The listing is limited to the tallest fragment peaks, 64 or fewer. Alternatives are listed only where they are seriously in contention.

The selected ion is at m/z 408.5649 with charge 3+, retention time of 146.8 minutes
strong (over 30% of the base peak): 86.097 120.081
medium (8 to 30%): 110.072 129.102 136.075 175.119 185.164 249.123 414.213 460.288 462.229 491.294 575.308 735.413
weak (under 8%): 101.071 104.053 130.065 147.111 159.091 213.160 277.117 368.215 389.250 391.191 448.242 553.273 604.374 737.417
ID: FELVMLSTKR, near certain, 99%
PTMs: none
Chemical formula: C55H94N14O15S
Theoretical neutral mass: 1222.6744 Da
Explained intensity: 73%
Bond coverage: 5 of 9
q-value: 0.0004
From protein: DNA-directed RNA polymerase subunit omega (rpoZ, Q88C82)
Residues: 17-26
Observed mass: 1222.673 Da
Peaks accounted for: 86.097 is imm(L/I), 104.053 is imm(M), 120.081 is imm(F), 175.119 is y1, 185.164 is int. LV-CO, 213.160 is int. LV, 249.123 is a2, 277.117 is b2, 368.215 is y6 2+, 491.294 is y4, 604.374 is y5, 735.413 is y6

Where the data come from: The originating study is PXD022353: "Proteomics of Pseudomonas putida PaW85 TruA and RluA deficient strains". Sample organism: Pseudomonas putida KT2440. Cleavage enzyme: trypsin. The measurements were made on LTQ Orbitrap XL.